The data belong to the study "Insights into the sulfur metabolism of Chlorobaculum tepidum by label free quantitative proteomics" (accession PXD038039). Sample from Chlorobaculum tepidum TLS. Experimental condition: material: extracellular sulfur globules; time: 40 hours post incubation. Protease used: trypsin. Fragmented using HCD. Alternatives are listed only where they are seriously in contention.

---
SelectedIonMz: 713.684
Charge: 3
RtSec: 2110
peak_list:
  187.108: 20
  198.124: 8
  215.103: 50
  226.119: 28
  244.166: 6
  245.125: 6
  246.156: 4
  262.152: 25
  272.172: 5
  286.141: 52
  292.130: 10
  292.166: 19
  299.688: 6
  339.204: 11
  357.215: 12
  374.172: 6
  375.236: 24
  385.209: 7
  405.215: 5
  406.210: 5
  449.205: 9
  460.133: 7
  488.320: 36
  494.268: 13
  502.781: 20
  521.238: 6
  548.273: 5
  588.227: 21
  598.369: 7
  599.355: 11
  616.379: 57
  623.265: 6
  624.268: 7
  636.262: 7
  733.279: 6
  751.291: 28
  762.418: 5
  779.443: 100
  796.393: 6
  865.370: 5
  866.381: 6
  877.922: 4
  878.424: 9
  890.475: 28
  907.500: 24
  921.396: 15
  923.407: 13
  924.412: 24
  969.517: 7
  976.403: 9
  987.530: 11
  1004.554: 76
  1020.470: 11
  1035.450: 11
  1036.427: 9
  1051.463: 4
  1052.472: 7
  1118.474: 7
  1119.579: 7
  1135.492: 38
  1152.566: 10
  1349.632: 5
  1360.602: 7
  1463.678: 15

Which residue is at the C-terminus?
R = arginine.

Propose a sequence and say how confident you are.
VDAVYKNDDDPQYQLISR (very strong)

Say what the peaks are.
187.108  a2
198.124  internal PQ-CO
215.103  b2
226.119  internal PQ
245.125  y2-NH3
262.152  y2
286.141  b3
292.130  internal QY
292.166  internal YK
299.688  y5-H2O++
357.215  a4
375.236  y3
385.209  b4
405.215  internal YQL
406.210  internal YKN
449.205  internal DAVY
460.133  internal NDDD
488.320  y4
494.268  y8-NH3++
502.781  y8++
521.238  internal YKND
548.273  b5
598.369  y5-H2O
599.355  y5-NH3
616.379  y5
762.418  y6-NH3
779.443  y6
796.393  y13++
877.922  y14++
890.475  y7-NH3
907.500  y7
987.530  y8-NH3
1004.554  y8
1020.470  b9
1118.474  b10-NH3
1119.579  y9
1135.492  b10
1349.632  y11
1360.602  b12
1463.678  y12